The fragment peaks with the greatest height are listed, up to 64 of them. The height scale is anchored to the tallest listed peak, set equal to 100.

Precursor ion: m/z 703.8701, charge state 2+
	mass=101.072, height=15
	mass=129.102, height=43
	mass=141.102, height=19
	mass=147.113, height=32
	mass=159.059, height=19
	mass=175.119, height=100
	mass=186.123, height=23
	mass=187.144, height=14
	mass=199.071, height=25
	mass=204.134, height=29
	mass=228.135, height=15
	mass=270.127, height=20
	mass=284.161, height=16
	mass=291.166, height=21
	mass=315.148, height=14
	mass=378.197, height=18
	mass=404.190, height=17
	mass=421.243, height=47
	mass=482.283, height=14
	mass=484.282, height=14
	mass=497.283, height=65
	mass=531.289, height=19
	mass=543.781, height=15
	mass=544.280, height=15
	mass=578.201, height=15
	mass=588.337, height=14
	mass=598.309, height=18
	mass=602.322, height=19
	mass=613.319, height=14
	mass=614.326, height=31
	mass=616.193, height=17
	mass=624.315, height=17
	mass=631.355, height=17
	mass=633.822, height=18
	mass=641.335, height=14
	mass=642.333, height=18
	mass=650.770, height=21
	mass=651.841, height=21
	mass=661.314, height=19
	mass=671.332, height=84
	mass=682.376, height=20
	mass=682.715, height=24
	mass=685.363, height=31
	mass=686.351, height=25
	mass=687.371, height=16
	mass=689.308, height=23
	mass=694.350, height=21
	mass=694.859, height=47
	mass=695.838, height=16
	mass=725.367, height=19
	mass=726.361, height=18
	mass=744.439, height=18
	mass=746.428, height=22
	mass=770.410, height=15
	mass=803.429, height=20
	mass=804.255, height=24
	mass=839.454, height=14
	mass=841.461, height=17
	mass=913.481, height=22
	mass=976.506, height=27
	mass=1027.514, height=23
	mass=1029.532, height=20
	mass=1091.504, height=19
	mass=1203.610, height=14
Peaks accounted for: 147.11 [y1 +K] | 204.13 [y2 +G] | 291.17 [y3 +S] | 378.20 [y4 +S] | 661.31 [y7 +GPE] | 484.28 [b4] | 746.43 [b6 +VY] | 803.43 [b7 +G] | 1029.53 [b9 +PE] | 1203.61 [b11 +SS] | 129.10 [y1-H2O] | 186.12 [y2-H2O] | 694.86 [prec-H2O++]
Possible peptides:
1. RVVEVYGPESSGK: confident, 99%
Mods: none; Chemical formula: C61H99N17O21; Calculated monoisotopic mass: 1405.7201 Da; Precursor error: +3.9 ppm; Termini: one end was not made by the enzyme

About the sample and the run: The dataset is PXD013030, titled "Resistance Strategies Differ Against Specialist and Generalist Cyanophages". Sample details: organism: Synechococcus; treatment: cyanophage infection. Peptides were generated by digestion with trypsin. Precursors were fragmented using HCD; instrument: Q Exactive.